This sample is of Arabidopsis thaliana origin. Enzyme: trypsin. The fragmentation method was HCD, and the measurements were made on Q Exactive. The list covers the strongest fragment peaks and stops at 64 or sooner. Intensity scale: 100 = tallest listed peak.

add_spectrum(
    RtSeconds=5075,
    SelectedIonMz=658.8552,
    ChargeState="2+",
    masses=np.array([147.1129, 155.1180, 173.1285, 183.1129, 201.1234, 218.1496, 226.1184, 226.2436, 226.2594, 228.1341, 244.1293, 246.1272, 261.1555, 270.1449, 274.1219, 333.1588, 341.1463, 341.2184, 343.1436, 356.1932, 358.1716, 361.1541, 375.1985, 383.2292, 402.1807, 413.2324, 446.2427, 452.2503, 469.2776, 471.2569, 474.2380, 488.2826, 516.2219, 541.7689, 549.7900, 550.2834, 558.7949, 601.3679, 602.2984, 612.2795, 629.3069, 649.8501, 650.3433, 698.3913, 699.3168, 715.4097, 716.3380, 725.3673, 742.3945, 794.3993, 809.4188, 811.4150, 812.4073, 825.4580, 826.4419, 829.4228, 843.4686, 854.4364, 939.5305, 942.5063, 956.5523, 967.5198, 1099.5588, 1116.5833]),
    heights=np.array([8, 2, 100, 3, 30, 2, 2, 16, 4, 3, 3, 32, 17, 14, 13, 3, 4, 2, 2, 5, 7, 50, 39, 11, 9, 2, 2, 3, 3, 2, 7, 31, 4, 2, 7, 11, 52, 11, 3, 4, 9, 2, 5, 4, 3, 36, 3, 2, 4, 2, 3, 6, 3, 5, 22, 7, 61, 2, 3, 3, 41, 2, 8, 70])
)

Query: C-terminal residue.
Lysine [K].

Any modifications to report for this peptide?
Affirmative: carbamidomethylation on C3.

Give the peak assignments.
  147.1129 y1+
  261.1555 y2+
  375.1985 y3+
  488.2826 y4+
  601.3679 y5+
  715.4097 y6+
  843.4686 y7+
  956.5523 y8+
  1116.5833 y9+
  558.7949 y9++
  201.1234 b2+
  361.1541 b3+
  474.2380 b4+
  602.2984 b5+
  716.3380 b6+
  829.4228 b7+
  942.5063 b8+
  244.1293 y2-NH3+
  358.1716 y3-NH3+
  471.2569 y4-NH3+
  826.4419 y7-NH3+
  939.5305 y8-NH3+
  1099.5588 y9-NH3+
  550.2834 y9-NH3++
  183.1129 b2-H2O+
  343.1436 b3-H2O+
  699.3168 b6-NH3+
  811.4150 b7-H2O+
  173.1285 a2+
  333.1588 a3+
  446.2427 a4+
  649.8501 precursor-H2O++
  650.3433 precursor-NH3++
  228.1341 internal-NL
  246.1272 internal-IC[+57.0215]-CO
  274.1219 internal-IC[+57.0215]
  341.2184 internal-NLL
  356.1932 internal-IQN
  402.1807 internal-C[+57.0215]IQ
  469.2776 internal-IQNL
  516.2219 internal-C[+57.0215]IQN

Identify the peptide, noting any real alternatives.
SIC[+57.0215]IQNLLNNK
Chance of being right: 99%